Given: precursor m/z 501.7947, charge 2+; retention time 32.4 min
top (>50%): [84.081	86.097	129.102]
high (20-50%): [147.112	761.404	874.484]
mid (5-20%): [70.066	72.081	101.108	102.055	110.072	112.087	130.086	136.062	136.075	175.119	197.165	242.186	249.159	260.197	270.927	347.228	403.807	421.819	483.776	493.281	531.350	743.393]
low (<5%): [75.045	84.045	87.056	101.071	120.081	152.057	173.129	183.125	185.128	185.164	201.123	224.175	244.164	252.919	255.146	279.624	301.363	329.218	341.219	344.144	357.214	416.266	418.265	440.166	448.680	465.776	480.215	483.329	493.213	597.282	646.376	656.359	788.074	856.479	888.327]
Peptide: KLDDLASLK
How sure: 99%
Modified residues: none
Formula: C44H79N11O15
Theoretical neutral mass: 1001.5757 Da
Precursor error: -0.9 ppm
Bonds covered: 8 of 8
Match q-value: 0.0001
Observed mass: 1001.575 Da
Ions assigned:
- 147.11: y1
- 260.20: y2
- 347.23: y3
- 418.27: y4
- 531.35: y5
- 646.38: y6
- 761.40: y7
- 874.48: y8
- 242.19: b2
- 357.21: b3
- 656.36: b6
- 743.39: b7
- 856.48: b8
- 129.10: y1-H2O
- 130.09: y1-NH3
- 201.12: y4-NH3 2+
- 224.18: b2-H2O
- 101.11: a1
- 329.22: a3
- 493.28: prec-NH3 2+
- 185.13: int(LA)
- 344.14: int(LDD)
- 84.08: imm K-NH3
- 86.10: imm L/I

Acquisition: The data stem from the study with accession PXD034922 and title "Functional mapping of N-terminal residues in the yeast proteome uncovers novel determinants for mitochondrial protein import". Sample species: Saccharomyces cerevisiae. The study tests whether N-terminal acetyltransferases NatA, NatB and NatC bind translating ribosomes that make specific sets of proteins, especially mitochondrial precursors for NatC. Protein A-tagged catalytic subunits (Ard1p, Nat3p, Mak3p) were immunoprecipitated by selective translating ribosome affinity purification, with an untagged strain as control. Co-purified proteins were identified by label-free LC-MS/MS in two independent experiments. Conditions of this sample: strain: BY4741; material: cells; genotype: ARD1-protein A tagged; treatment: bait Ard1p (NatA); extract: IgG affinity purification of translating ribosomes (sel-TRAP). For digestion, trypsin was used. Fragment spectra were generated by HCD and measured on Q Exactive.